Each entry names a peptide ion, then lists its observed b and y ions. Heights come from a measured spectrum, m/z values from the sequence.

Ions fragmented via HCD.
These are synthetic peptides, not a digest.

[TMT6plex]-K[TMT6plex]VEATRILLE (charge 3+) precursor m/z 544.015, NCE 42
148.060   63 [y1];
261.145   59 [y2];
294.218   70 [b1++];
343.752   33 [b2++];
408.273   100 [b3++];
443.792   100 [b4++];
487.313   7 [y4];
494.316   85 [b5++];
572.366   15 [b6++];
587.428   15 [b1];
628.908   7 [b7++];
643.414   11 [y5];
685.450   7 [b8++];
744.461   11 [y6];
815.499   41 [y7];
944.541   22 [y8];
987.624   4 [b5];
1043.609   33 [y9]

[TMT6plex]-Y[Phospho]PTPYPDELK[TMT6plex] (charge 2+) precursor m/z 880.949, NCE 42
376.276   55 [y1];
415.745   4 [y5++];
473.200   100 [b1];
489.360   26 [y2];
497.276   1 [y6++];
570.253   10 [b2];
618.402   33 [y3];
671.300   13 [b3];
733.429   6 [y4];
768.353   1 [b4];
830.482   54 [y5];
931.416   7 [b5];
993.545   6 [y6];
1090.598   16 [y7];
1143.496   3 [b7];
1191.646   2 [y8];
1288.699   6 [y9]

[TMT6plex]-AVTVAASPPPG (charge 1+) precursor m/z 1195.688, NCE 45
173.092   49 [y2];
270.145   56 [y3];
301.207   100 [b1];
367.198   5 [y4];
400.276   75 [b2];
501.323   94 [b3];
600.392   38 [b4];
671.429   28 [b5];
742.466   4 [b6]

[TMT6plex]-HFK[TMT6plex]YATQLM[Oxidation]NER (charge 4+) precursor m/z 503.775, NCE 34
175.119   17 [y1];
184.118   3 [b1++];
257.652   6 [b2++];
283.124   2 [y4++];
291.190   32 [b3+++];
304.162   6 [y2];
339.666   5 [y5++];
345.544   46 [b4+++];
367.229   32 [b1];
369.223   25 [b5+++];
402.906   14 [b6+++];
418.204   35 [y3];
436.281   100 [b3++];
445.592   10 [b7+++];
483.287   5 [b8+++];
514.298   4 [b2];
517.813   50 [b4++];
553.332   55 [b5++];
565.240   40 [y4];
603.855   37 [b6++];
667.885   33 [b7++];
678.324   23 [y5];
724.427   4 [b8++];
806.383   5 [y6];
907.430   3 [y7]

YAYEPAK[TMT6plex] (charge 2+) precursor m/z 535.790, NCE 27
235.108   17 [b2];
376.276   6 [y1];
398.171   18 [b3];
418.739   2 [y5++];
447.313   5 [y2];
527.214   15 [b4];
544.366   100 [y3];
673.408   12 [y4];
836.472   6 [y5]

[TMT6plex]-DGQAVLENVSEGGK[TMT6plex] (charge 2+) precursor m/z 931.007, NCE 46
345.197   41 [b1];
376.276   10 [y1];
402.219   28 [b2];
433.297   8 [y2];
490.319   21 [y3];
530.277   100 [b3];
601.314   86 [b4];
619.361   7 [y4];
700.383   39 [b5];
706.393   12 [y5];
805.462   3 [y6];
813.467   14 [b6];
919.505   3 [y7];
942.509   9 [b7];
1048.547   2 [y8];
1056.552   6 [b8];
1161.631   2 [y9]

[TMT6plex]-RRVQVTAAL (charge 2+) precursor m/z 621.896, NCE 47
132.102   100 [y1];
203.139   86 [y2];
385.253   80 [b4++];
386.271   34 [b1];
434.788   23 [b5++];
485.311   86 [b6++];
520.830   37 [b7++];
556.349   23 [b8++];
641.441   11 [b3];
769.499   11 [b4];
857.520   17 [y8];
969.616   9 [b6]